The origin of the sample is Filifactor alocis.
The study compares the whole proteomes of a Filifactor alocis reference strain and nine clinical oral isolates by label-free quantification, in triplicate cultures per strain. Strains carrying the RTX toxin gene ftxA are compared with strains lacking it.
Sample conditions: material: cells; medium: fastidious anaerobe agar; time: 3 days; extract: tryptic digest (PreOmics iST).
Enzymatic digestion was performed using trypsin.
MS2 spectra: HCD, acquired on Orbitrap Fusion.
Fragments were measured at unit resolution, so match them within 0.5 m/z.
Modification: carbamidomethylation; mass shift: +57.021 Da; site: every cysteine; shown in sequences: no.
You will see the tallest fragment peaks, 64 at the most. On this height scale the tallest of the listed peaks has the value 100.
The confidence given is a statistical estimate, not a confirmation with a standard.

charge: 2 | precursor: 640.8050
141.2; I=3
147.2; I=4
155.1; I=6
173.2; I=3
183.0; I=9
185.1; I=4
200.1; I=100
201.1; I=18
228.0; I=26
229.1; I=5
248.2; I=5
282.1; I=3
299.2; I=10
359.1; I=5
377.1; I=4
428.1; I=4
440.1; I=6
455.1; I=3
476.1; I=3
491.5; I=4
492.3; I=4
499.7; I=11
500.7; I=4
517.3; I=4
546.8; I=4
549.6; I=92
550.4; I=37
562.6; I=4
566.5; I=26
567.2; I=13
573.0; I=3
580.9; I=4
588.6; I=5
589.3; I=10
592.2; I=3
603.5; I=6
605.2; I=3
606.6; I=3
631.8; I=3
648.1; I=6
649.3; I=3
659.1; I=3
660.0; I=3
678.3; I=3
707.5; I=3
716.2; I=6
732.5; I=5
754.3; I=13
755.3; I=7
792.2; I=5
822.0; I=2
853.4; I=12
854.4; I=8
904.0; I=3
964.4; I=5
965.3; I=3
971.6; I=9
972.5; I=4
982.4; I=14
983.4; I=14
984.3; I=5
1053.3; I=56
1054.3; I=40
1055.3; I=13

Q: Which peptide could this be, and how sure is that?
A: {"NIAEVDFDETK": "99%"}

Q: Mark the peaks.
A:
147.2 y1
248.2 y2
377.1 y3
492.3 y4
754.3 y6
853.4 y7
982.4 y8
1053.3 y9
228.0 b2
299.2 b3
428.1 b4
359.1 y3-H2O
964.4 y8-H2O
282.1 b3-NH3
200.1 a2
755.3 y6 isotope
854.4 y7 isotope
1054.3 y9 isotope